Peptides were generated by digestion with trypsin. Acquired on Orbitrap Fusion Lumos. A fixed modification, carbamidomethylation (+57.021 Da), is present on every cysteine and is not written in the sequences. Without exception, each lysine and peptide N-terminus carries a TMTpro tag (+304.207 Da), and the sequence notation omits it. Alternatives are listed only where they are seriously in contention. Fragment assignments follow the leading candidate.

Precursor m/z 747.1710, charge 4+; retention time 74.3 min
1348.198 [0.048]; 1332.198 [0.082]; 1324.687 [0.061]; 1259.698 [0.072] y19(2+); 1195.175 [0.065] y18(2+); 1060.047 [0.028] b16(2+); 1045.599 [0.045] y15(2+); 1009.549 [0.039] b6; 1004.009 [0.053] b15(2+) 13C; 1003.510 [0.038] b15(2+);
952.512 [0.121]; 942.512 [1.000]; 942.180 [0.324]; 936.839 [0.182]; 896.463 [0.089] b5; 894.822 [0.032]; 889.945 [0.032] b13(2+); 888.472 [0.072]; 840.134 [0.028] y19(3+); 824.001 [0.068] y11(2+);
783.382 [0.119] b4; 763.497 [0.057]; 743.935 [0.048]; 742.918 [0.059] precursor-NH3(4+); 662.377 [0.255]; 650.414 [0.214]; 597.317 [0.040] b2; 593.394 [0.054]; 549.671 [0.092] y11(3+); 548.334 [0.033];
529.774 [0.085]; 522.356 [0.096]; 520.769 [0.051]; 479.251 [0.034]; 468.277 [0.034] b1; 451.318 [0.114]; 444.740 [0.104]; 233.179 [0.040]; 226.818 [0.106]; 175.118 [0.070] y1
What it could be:
1. YEGEIIQSDRPGENILLFKR, 99%
Modifications: only the fixed ones
Monoisotopic mass: 2984.6581 Da
Precursor mass error: -1.1 ppm
Backbone bonds with an ion: 10 of 19
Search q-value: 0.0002